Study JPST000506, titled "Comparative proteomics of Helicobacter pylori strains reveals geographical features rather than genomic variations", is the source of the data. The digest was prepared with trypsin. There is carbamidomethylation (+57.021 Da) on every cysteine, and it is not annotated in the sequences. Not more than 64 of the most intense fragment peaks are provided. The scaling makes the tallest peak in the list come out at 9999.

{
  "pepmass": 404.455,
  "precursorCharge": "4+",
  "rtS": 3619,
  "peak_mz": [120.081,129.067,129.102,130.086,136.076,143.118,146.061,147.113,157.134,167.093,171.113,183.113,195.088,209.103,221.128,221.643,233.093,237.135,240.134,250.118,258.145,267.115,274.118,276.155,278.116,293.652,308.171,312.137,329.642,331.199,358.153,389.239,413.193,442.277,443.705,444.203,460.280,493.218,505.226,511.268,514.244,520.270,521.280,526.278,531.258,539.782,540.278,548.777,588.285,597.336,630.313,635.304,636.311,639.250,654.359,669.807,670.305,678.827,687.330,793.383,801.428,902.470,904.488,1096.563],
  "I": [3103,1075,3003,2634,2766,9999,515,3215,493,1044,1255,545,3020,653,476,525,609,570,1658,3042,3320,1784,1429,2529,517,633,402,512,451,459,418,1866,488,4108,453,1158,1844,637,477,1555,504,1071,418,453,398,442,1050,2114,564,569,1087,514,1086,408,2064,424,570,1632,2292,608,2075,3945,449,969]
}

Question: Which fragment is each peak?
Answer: 143.118 is internal GL-CO, 902.470 is y8+, 258.145 is y2-H2O+, 147.113 is y1+, 120.081 is imm(F), 195.088 is internal GH, 129.102 is y1-H2O+, 136.076 is imm(Y), 130.086 is y1-NH3+, 276.155 is y2+, 687.330 is y12++, 548.777 is y10++, 801.428 is y7+, 654.359 is y6+, 389.239 is y3+, 460.280 is y4+, 678.827 is y12-NH3++, 511.268 is y9-H2O++, 171.113 is internal GL, 630.313 is y11++, 129.067 is b2+, 520.270 is y9++, 167.093 is internal GH-CO, 1096.563 is y10+, 209.103 is internal HA, 597.336 is y5+, 413.193 is internal FGHA, 539.782 is y10-H2O++, 358.153 is internal YGH

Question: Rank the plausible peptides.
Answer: AGLNYGHTFGHAIEK
Assignment confidence: 99%
Close rivals: none in contention